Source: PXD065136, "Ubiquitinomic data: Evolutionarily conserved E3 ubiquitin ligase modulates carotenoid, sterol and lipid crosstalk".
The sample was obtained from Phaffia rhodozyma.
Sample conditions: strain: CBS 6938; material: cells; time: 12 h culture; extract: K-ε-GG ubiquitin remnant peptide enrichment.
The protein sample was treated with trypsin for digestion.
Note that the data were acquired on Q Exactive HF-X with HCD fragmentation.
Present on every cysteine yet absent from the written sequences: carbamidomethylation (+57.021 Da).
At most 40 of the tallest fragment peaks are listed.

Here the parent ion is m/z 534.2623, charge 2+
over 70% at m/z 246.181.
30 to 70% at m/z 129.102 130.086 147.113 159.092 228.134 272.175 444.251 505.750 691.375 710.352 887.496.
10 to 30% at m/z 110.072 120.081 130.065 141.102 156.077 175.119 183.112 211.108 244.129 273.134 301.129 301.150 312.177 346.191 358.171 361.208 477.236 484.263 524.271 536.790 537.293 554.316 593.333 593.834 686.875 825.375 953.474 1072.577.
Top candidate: K[GG]DWYDVK 99%
Error: +1.6 ppm
Source protein: Small ribosomal subunit protein eS1 (RPS1, A0A0F7SNW6)
Species: Phaffia rhodozyma
Observed mass: 1066.510 Da
Peaks accounted for: 129.102 (y1-H2O) | 130.086 (y1-NH3) | 147.113 (y1) | 159.092 (imm W) | 246.181 (y2) | 358.171 (b2) | 361.208 (y3) | 524.271 (y4) | 710.352 (y5) | 825.375 (y6)